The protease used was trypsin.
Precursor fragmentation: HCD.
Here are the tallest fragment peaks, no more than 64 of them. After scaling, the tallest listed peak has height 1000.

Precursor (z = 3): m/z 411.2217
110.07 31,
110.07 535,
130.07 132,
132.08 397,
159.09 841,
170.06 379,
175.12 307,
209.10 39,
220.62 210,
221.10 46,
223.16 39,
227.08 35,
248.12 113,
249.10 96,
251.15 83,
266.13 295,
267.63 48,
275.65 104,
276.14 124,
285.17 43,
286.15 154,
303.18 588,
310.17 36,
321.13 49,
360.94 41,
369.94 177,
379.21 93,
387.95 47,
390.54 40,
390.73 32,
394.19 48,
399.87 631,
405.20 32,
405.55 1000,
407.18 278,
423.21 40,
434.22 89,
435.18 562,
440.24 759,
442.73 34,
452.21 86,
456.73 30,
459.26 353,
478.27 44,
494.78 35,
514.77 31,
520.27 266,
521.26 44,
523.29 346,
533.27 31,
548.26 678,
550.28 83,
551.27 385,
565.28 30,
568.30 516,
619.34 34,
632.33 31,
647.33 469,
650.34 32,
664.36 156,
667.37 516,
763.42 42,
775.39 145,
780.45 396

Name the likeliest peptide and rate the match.
WGAHLVQHQR [almost certain]

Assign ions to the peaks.
175.12 -> y1, 303.18 -> y2, 440.24 -> y3, 220.62 -> y3^2+, 568.30 -> y4, 667.37 -> y5, 780.45 -> y6, 390.73 -> y6^2+, 459.26 -> y7^2+, 494.78 -> y8^2+, 523.29 -> y9^2+, 452.21 -> b4, 664.36 -> b6, 285.17 -> y2-H2O, 286.15 -> y2-NH3, 423.21 -> y3-NH3, 550.28 -> y4-H2O, 551.27 -> y4-NH3, 276.14 -> y4-NH3^2+, 650.34 -> y5-NH3, 763.42 -> y6-NH3, 514.77 -> y9-NH3^2+, 775.39 -> b7-NH3, 456.73 -> b8-NH3^2+, 520.27 -> b9-H2O^2+, 405.55 -> precursor-NH3^3+, 209.10 -> internal AH, 223.16 -> internal HL-CO, 251.15 -> internal HL, 266.13 -> internal QH, 379.21 -> internal GAHL, 110.07 -> Imm-H, 159.09 -> Imm-W